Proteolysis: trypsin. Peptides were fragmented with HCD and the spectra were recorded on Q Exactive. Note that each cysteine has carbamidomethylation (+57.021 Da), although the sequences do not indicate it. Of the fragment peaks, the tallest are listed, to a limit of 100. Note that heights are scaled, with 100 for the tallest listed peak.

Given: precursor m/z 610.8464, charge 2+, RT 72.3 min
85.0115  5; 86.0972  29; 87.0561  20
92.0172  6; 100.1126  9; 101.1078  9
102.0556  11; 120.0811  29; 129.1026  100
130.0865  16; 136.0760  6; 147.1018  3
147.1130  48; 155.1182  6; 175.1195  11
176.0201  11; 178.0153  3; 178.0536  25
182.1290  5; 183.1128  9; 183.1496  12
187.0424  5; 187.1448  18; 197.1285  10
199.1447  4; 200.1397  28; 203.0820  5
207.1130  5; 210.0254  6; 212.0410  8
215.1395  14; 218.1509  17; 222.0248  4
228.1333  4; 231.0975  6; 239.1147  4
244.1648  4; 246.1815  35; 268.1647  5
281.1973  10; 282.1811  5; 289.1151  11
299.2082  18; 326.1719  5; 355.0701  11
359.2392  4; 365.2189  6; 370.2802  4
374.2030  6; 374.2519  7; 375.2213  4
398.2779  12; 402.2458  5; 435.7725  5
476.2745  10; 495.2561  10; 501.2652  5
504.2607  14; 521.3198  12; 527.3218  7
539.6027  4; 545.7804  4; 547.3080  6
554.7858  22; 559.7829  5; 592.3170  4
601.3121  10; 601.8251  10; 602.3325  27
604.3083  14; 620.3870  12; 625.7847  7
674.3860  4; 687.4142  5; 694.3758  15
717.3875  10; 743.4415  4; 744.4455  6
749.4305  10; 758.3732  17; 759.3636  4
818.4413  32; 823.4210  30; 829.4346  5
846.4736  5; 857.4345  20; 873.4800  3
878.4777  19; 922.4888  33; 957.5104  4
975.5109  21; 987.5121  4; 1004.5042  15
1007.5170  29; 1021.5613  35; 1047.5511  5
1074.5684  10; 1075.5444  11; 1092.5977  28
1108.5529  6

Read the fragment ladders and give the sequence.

The 2+ precursor at m/z 610.8464 corresponds to a neutral mass of 1219.678 Da.

y series, read from the C-terminus, starting from water plus a proton (19.018):
y1 147.1130: +128.0952 = K
y2 246.1815: +99.0685 = V
y3 375.2213: +129.0398 = E
y4 476.2745: +101.0532 = T
y5 547.3080: +71.0335 = A
y6 694.3758: +147.0678 = F
y7 823.4210: +129.0452 = E
y8 922.4888: +99.0678 = V
y9 1021.5613: +99.0725 = V
y10 1092.5977: +71.0364 = A
Taking the last y ion from MH+ leaves 128.09 = K

b ions: N-terminus first, starting mass one proton (1.007):
b2 200.1397: +199.1324 = a gap consistent with A + K
b3 299.2082: +99.0685 = V
b4 398.2779: +99.0697 = V
b5 527.3218: +129.0439 = E
b6 674.3860: +147.0642 = F
b8 846.4736: +172.0876 = a gap consistent with A + T
b9 975.5109: +129.0373 = E
b10 1074.5684: +99.0575 = V
Subtract the last b ion from the whole peptide (MH+, less water): 128.11 = K

The peptide assignment is KAVVEFATEVK, for which the calculated mass is 1219.681 Da.

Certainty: firm
Explained peaks: 147.1130 y1, 246.1815 y2, 375.2213 y3, 476.2745 y4, 547.3080 y5, 694.3758 y6, 823.4210 y7, 922.4888 y8, 1021.5613 y9, 1092.5977 y10, 200.1397 b2, 299.2082 b3, 398.2779 b4, 527.3218 b5, 674.3860 b6, 846.4736 b8, 975.5109 b9, 1074.5684 b10, 129.1026 y1-H2O, 130.0865 y1-NH3, 182.1290 b2-H2O, 183.1128 b2-NH3, 281.1973 b3-H2O, 282.1811 b3-NH3, 829.4346 b8-NH3, 957.5104 b9-H2O, 101.1078 a1, 370.2802 a4, 602.3325 precursor-NH3^2, 102.0556 Imm-E, 120.0811 Imm-F
Further peaks fit a co-eluting peptide: RLTEEEVFAK (2+, m/z 611.33): 218.1509 y2, 365.2189 y3, 758.3732 b6, 857.4345 b7, 1004.5042 b8, 1075.5444 b9